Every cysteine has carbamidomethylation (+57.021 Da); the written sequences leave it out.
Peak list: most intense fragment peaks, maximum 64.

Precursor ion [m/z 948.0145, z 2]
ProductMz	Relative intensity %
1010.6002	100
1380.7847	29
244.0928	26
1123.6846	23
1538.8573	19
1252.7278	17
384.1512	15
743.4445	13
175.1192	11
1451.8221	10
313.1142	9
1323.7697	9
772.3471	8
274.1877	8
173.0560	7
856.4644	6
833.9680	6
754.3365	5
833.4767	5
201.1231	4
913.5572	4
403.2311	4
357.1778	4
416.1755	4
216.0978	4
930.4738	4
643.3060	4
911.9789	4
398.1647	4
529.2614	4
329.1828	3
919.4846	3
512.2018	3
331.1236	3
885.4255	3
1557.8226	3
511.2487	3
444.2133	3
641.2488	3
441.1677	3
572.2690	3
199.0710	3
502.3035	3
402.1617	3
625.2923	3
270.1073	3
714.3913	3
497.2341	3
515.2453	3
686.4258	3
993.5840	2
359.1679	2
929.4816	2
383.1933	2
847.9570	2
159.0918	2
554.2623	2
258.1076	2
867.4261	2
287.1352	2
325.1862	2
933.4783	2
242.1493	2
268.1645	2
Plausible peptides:
* DGAISAGAELPGIGALVEVR (99%)
Elemental formula: C82H139N23O28 | Calculated mass: 1894.0160 Da | Mass error: -0.8 ppm | Backbone bonds with an ion: 15 of 19 | Species: Frankia alni | Measured neutral mass: 1894.014 Da
Peak annotations: 173.06 b2, 175.12 y1, 201.12 internal IS, 216.10 a3, 242.15 internal GAI, 244.09 b3, 258.11 internal GAE, 268.16 internal LPG, 274.19 y2, 287.14 internal SAGA, 325.19 internal PGIG, 329.18 a4, 357.18 b4, 403.23 y3, 444.21 b5, 497.23 b6-H2O, 502.30 y4, 515.25 b6, 554.26 b7-H2O, 572.27 b7, 625.29 b8-H2O, 643.31 b8, 686.43 y6, 743.44 y7, 754.34 b9-H2O, 772.35 b9, 867.43 b10-H2O, 885.43 b10, 1010.60 y10, 1123.68 y11, 1252.73 y12, 1323.77 y13, 1380.78 y14, 1451.82 y15, 1538.86 y16

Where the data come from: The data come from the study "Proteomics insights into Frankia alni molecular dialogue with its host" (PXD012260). The origin of the sample is Frankia alni ACN14a. Sample conditions: strain: ACN14a. The proteins underwent trypsin digestion. Tandem mass spectra were obtained on Q Exactive.